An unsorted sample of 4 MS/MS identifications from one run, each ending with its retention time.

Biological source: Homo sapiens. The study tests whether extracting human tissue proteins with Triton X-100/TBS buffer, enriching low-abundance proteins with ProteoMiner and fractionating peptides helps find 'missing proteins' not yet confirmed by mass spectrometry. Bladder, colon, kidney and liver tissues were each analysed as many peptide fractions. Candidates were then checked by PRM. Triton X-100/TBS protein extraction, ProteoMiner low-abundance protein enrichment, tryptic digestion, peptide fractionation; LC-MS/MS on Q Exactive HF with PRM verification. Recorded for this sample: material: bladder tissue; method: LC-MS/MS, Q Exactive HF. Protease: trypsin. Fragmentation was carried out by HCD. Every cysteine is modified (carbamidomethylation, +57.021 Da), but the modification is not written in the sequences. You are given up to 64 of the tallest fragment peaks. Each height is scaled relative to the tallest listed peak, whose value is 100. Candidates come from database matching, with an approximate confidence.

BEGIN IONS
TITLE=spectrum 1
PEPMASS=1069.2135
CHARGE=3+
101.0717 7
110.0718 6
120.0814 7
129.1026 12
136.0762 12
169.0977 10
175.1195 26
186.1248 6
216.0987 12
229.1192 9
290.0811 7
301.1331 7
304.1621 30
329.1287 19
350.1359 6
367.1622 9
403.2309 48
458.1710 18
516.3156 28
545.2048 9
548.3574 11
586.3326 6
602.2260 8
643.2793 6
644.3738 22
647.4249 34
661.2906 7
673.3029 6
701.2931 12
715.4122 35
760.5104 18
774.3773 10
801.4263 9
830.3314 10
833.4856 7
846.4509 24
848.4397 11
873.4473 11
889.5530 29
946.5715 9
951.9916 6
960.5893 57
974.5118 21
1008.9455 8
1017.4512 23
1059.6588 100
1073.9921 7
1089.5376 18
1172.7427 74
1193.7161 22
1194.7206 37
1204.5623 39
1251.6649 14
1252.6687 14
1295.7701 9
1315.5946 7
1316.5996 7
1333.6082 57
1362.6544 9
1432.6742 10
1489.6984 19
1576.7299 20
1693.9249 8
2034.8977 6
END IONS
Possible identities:
  LLALHVLEAVLPACESGVEDDQMAQIVER: 0.99
Labelled peaks: imm(Q) 101.0717, imm(H) 110.0718, PA internal 169.0977, y1+ 175.1195, VE internal 229.1192, CE internal 290.0811, y2+ 304.1621, PAC internal 329.1287, y3+ 403.2309, PACE internal 458.1710, y4+ 516.3156, PACES internal 545.2048, b5+ 548.3574, PACESG internal 602.2260, y5+ 644.3738, b6+ 647.4249, y6+ 715.4122, b7+ 760.5104, y7+ 846.4509, b8+ 889.5530, b9+ 960.5893, y8+ 974.5118, y18-NH3++ 1008.9455, y18++ 1017.4512, b10+ 1059.6588, y19++ 1073.9921, y9+ 1089.5376, b11+ 1172.7427, y10+ 1204.5623, y11-H2O+ 1315.5946, y11-H2O+ isotope 1316.5996, y11+ 1333.6082, y12+ 1432.6742, y13+ 1489.6984, y14+ 1576.7299
tR = 102.6 min

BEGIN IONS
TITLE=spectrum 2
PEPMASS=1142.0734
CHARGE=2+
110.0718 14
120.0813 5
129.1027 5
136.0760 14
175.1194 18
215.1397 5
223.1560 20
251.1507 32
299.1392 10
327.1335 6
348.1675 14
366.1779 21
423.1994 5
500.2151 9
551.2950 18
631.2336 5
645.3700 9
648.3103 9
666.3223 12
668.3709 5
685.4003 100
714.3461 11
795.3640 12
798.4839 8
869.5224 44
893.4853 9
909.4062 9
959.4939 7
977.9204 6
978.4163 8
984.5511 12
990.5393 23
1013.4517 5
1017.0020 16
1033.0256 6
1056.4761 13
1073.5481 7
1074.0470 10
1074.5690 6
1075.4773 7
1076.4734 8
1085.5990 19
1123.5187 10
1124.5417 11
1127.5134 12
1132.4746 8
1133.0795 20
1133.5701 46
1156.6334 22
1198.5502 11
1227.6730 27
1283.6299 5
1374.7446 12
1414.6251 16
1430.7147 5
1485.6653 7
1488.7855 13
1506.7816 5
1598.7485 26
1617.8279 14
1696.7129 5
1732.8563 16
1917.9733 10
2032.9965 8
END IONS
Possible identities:
  HLDGKDENFAATDAIPSNVLR: 0.99
Labelled peaks: imm(H) 110.0718, imm(F) 120.0813, y1+ 175.1194, a2+ 223.1560, b2+ 251.1507, b3-H2O+ 348.1675, b3+ 366.1779, b4+ 423.1994, b5+ 551.2950, b6-H2O+ 648.3103, b6+ 666.3223, y6-NH3+ 668.3709, y6+ 685.4003, b7+ 795.3640, y7+ 798.4839, y8+ 869.5224, b8+ 909.4062, y18++ 959.4939, y9+ 984.5511, y19++ 1017.0020, b9+ 1056.4761, y20++ 1073.5481, y20++ isotope 1074.0470, y10+ 1085.5990, b10+ 1127.5134, precursor-H2O++ 1133.0795, precursor-NH3++ 1133.5701, y11+ 1156.6334, b11+ 1198.5502, y12+ 1227.6730, y13+ 1374.7446, b13+ 1414.6251, b14+ 1485.6653, y14+ 1488.7855, b15+ 1598.7485, y15+ 1617.8279, y16+ 1732.8563, y18+ 1917.9733, y19+ 2032.9965
tR = 58.5 min

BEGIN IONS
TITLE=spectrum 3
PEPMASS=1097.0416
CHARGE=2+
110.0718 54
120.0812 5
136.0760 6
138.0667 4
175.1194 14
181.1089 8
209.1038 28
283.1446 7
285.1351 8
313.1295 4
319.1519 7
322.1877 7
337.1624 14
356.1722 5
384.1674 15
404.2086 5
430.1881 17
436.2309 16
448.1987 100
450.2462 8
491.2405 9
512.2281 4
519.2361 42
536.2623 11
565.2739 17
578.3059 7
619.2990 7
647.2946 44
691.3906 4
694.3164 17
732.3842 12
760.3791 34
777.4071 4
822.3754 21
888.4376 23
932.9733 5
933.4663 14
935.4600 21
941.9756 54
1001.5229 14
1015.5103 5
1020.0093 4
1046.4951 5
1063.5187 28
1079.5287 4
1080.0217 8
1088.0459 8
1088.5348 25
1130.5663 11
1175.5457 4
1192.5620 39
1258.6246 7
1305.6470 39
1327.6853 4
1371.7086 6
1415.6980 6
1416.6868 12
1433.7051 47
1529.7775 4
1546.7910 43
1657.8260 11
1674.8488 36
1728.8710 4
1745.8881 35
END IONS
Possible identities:
  YFHAQLQLEQLQEENFR: 0.99
Labelled peaks: imm(H) 110.0718, imm(F) 120.0812, imm(Y) 136.0760, y1+ 175.1194, HA-CO internal 181.1089, HA internal 209.1038, a2+ 283.1446, FH internal 285.1351, y2+ 322.1877, HAQ internal 337.1624, FHA internal 356.1722, b3-H2O+ 430.1881, y3+ 436.2309, b3+ 448.1987, HAQL internal 450.2462, a4+ 491.2405, b4+ 519.2361, y4+ 565.2739, a5+ 619.2990, b5+ 647.2946, y5+ 694.3164, a6+ 732.3842, b6+ 760.3791, y6+ 822.3754, b7+ 888.4376, y15-H2O++ 932.9733, y15-NH3++ 933.4663, y7+ 935.4600, y15++ 941.9756, b8+ 1001.5229, y16++ 1015.5103, y8-NH3+ 1046.4951, y8+ 1063.5187, precursor-H2O++ 1088.0459, precursor-NH3++ 1088.5348, b9+ 1130.5663, y9-NH3+ 1175.5457, y9+ 1192.5620, b10+ 1258.6246, y10+ 1305.6470, b11+ 1371.7086, y11-H2O+ 1415.6980, y11-NH3+ 1416.6868, y11+ 1433.7051, y12+ 1546.7910, y13-NH3+ 1657.8260, y13+ 1674.8488, y14-NH3+ 1728.8710, y14+ 1745.8881
tR = 73.3 min

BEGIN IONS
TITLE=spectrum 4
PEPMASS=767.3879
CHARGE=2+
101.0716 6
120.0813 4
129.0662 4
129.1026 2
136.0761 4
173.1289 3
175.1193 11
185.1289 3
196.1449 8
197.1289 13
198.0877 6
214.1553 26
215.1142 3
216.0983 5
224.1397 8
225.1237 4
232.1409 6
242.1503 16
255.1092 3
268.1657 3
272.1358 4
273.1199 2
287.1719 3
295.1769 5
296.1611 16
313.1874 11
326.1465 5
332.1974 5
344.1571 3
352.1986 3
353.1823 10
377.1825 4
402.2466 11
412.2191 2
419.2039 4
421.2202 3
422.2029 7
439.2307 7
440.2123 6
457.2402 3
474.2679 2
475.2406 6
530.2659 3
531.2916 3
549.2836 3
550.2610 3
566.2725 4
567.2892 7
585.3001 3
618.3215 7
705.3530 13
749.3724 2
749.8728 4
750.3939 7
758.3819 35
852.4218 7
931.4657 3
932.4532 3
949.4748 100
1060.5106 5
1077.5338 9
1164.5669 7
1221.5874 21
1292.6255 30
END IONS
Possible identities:
  QLAGSQPFSSEGLGR: 0.99
Labelled peaks: a1+ 101.0716, imm(F) 120.0813, AG internal 129.0662, y1+ 175.1193, LA internal 185.1289, SQ-H2O internal 198.0877, a2+ 214.1553, y2-NH3+ 215.1142, SQ internal 216.0983, b2-H2O+ 224.1397, b2-NH3+ 225.1237, y2+ 232.1409, b2+ 242.1503, GSQ-H2O internal 255.1092, GSQ internal 273.1199, b3-H2O+ 295.1769, b3-NH3+ 296.1611, b3+ 313.1874, AGSQ internal 344.1571, b4-H2O+ 352.1986, y7++ 353.1823, y4+ 402.2466, b5-H2O+ 439.2307, b5-NH3+ 440.2123, b5+ 457.2402, y9++ 475.2406, y10-H2O++ 530.2659, y5+ 531.2916, b6-H2O+ 567.2892, b6+ 585.3001, y6+ 618.3215, y7+ 705.3530, precursor-H2O++ 758.3819, y8+ 852.4218, y9-H2O+ 931.4657, y9-NH3+ 932.4532, y9+ 949.4748, y10-NH3+ 1060.5106, y10+ 1077.5338, y11+ 1164.5669, y12+ 1221.5874, y13+ 1292.6255
tR = 48.9 min